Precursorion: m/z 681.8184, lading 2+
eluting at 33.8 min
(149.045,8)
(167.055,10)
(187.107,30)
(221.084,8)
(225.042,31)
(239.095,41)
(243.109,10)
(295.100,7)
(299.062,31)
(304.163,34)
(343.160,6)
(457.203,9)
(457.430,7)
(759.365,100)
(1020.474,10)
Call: DVQNFPAATDER (strong)
Chemical formula: C57H87N17O22
Theoretical neutral mass: 1361.6212 Da
Explained intensity: 58%
Bond coverage: 4 of 11
Protein: Protein diaphanous homolog 1 (DIAPH1, A0A8C0M2C3)
Protein positions: 1083-1094
Residues whose order the peaks leave open: D1-Q3, P6-D10, E11-R12
Explained peaks:
m/z 187.107: a2
m/z 243.109: int. QN
m/z 304.163: y2
m/z 343.160: b3
m/z 457.203: b4
m/z 759.365: y7
m/z 1020.474: y9

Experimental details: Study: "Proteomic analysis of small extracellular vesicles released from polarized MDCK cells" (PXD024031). Species of origin: Canis lupus familiaris. The study asks whether polarized epithelial cells release distinct types of small extracellular vesicles from their apical and basolateral sides. Small extracellular vesicles were isolated from the conditioned media of polarized MDCK cells grown on culture inserts and analysed by shotgun proteomics. Conditions of this sample: strain: MDCK; material: small extracellular vesicles (100,000 g pellet) from conditioned medium; medium: culture medium without fetal bovine serum. The protease used was trypsin. Tandem mass spectra were obtained on Q Exactive.